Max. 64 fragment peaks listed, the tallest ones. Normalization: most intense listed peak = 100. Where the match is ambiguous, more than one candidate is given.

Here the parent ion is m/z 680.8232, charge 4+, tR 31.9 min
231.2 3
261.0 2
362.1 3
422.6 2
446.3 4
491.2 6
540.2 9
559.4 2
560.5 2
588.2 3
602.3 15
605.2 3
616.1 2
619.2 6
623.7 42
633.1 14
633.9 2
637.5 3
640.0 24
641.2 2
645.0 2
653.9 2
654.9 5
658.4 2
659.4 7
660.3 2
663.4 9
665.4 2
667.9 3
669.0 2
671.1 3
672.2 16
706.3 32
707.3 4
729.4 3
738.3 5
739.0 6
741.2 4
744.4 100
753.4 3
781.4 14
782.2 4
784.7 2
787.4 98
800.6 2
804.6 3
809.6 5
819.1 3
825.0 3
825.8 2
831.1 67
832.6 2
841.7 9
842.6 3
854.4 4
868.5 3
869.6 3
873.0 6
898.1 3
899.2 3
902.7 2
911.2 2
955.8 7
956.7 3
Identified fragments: 744.4 = y21^3; 787.4 = y22^3; 831.1 = y23^3; 706.3 = y20^3; 640.0 = y17^3; 602.3 = y16^3; 781.4 = y22-H2O^3 or y22-NH3^3; 633.1 = y12^2; 663.4 = y18^3; 540.2 = y15^3; 491.2 = b4; 809.6 = y15^2; 446.3 = y4; 362.1 = b3; 753.4 = y7; 231.2 = b2; 605.2 = b5; 902.7 = y16^2
Candidate: DDMENAGAIWHDTPSIVDGHIISAR (high, 99%)
Modified residues: none
Molecular formula: C116H178N34O40S
Theoretical neutral mass: 2719.2660 Da
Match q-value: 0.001
Taxon: Eubacterium limosum
Measured neutral mass: 2719.264 Da

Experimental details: The sample under study is from Eubacterium limosum. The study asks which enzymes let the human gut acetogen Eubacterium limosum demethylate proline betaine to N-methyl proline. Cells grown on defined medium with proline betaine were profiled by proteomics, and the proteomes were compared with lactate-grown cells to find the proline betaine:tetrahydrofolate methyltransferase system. Recorded for this sample: strain: ATCC 8486; material: cells; medium: defined medium with 50 mM proline betaine; treatment: growth substrate proline betaine. Protease for the digest: trypsin. Instrument of acquisition: Orbitrap Fusion. Low-resolution MS/MS; allow 0.5 m/z on fragment masses.